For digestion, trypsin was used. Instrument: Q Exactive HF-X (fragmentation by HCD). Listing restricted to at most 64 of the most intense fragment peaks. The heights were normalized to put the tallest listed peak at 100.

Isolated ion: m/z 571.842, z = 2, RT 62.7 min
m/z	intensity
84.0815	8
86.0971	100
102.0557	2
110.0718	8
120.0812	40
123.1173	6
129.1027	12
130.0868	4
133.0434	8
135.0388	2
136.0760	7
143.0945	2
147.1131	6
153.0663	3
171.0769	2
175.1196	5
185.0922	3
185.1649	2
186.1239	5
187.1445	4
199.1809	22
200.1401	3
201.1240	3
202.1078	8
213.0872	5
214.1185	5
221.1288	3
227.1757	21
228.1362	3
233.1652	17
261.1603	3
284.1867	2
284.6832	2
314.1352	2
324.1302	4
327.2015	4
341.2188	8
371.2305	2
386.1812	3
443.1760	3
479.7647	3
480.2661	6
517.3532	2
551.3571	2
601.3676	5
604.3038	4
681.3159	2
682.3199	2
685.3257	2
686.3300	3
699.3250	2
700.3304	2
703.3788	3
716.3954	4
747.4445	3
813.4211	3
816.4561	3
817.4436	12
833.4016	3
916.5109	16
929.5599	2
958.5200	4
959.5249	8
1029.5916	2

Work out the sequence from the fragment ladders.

The precursor at m/z 571.842 with charge 2+ has a neutral mass of 1141.669 Da.

y ladder as read from the C-terminus, with water plus a proton (19.018) as the base:
y1 175.1196: +156.1018 = R
y 601.3676: +426.2480 = an unread stretch
y 716.3954: +115.0278 = D
y 817.4436: +101.0482 = T
y 916.5109: +99.0673 = V
y 1029.5916: +113.0807 = L/I
From the end of the y ladder to the whole peptide (MH+): 113.09 = L/I

Sequence with mass gaps: LLVTD{426.2480}R. I and L are not distinguished.

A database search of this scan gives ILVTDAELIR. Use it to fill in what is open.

426.2480 Da is AELI, whose residues add up to 426.248.
The whole peptide comes to 1141.671 Da, against 1141.669 measured.

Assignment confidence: near certain, 99%
Peak labels: immonium L/I at 86.0971, immonium E at 102.0557, y1 at 175.1196, a2 at 199.1809, int(VT) at 201.1240, b2 at 227.1757, y5 at 601.3676, y6 at 716.3954, y7 at 817.4436, y8 at 916.5109, y9 at 1029.5916
Probably co-isolated: NVLLVGLSGDR [z=2] - b2 at 214.1185, b3 at 327.2015, y6 at 604.3038, y7 at 703.3788, y8 at 816.4561